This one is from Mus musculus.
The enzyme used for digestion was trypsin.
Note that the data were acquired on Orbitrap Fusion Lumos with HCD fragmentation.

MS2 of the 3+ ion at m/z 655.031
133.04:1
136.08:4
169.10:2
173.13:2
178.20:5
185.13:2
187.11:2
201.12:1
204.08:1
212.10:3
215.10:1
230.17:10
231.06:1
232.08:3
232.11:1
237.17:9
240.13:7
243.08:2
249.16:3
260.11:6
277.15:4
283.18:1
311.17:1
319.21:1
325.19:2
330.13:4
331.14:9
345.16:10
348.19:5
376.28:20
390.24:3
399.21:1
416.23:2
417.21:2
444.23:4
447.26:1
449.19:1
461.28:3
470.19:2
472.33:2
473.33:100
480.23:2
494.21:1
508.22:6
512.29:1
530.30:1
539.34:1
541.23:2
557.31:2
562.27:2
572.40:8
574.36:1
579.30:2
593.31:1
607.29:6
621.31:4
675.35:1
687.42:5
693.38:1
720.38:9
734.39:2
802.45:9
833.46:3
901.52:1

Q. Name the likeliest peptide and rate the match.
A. VC(cam)ALYILAGTVDDVPK(tmt) (0.99)

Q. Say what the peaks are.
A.
ion	m/z
imm C(cam)	133.04
imm Y	136.08
int TV-CO	173.13
int AL	185.13
int VD-CO	187.11
int TV	201.12
int C(cam)A-CO	204.08
int VD	215.10
intact tag	230.17
int DD	231.06
int C(cam)A	232.08
a2	232.11
y2++	237.17
int LY-CO	249.16
b2	260.11
int LY	277.15
int VDD	330.13
b3	331.14
int C(cam)AL	345.16
int ALY	348.19
y1	376.28
int LYI	390.24
a4	416.23
b4	444.23
int ALYI	461.28
y2	473.33
int C(cam)ALY	508.22
y8++	530.30
y3	572.40
a5	579.30
b5	607.29
y4	687.42
b6	720.38
y5	802.45
b7	833.46
y6	901.52

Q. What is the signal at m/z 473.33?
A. mz=473.33; ion=y2; description=the last 2 residues (PK), charge 1+

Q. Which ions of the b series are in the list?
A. b2, b3, b4, b5, b6 and b7.